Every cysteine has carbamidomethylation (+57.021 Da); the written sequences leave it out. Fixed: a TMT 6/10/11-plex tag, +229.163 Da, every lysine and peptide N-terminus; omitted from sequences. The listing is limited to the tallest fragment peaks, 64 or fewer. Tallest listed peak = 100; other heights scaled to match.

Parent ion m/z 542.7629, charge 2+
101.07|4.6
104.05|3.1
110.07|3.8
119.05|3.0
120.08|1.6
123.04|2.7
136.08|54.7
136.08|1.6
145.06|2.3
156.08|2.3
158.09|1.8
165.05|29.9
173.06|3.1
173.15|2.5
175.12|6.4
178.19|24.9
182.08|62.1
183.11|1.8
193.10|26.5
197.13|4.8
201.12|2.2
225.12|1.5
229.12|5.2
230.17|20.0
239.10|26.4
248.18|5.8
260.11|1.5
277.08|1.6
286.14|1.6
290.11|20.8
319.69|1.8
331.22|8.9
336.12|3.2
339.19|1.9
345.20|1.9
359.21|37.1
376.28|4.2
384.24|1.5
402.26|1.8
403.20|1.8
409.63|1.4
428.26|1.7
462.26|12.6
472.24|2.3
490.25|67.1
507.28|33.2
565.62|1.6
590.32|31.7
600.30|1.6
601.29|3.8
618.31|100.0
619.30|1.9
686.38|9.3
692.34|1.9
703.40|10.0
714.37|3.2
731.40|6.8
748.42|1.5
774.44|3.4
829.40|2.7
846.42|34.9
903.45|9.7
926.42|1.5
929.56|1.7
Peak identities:
| m/z | ion |
|---|---|
| 182.08 | y1 |
| 239.10 | y2 |
| 359.21 | b1 |
| 490.25 | b2 |
| 618.31 | b3 |
| 731.40 | b4 |
| 846.42 | b5 |
| 903.45 | b6 |
| 336.12 | y3-H2O |
| 472.24 | b2-H2O |
| 600.30 | b3-H2O |
| 601.29 | b3-NH3 |
| 714.37 | b4-NH3 |
| 829.40 | b5-NH3 |
| 331.22 | a1 |
| 462.26 | a2 |
| 590.32 | a3 |
| 703.40 | a4 |
| 145.06 | internal-DG-CO |
| 173.06 | internal-DG |
| 201.12 | internal-LD-CO |
| 229.12 | internal-LD |
| 260.11 | internal-MQ |
| 286.14 | internal-LDG |
| 101.07 | immonium Q |
| 104.05 | immonium M |
| 136.08 | immonium Y |
| 230.17 | intact tag |
Leading candidate: EMQLDGY
ID confidence: firm, 99%
Molecular formula: C44[13C]4H74N9[15N]O16S
Precursor error: +0.3 ppm
Precursor neutral mass: 1083.511 Da
Cleavage: one end was not made by the enzyme
Order not fixed by the main ion series: none

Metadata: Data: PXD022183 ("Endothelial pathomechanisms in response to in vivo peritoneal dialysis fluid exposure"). The sample derives from Homo sapiens. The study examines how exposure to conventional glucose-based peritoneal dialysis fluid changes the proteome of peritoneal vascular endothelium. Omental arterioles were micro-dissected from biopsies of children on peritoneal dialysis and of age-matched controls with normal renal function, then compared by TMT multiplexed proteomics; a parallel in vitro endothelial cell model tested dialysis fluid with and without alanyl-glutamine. Enzymatic digestion was performed using trypsin. Note that the data were acquired on Q Exactive with HCD fragmentation.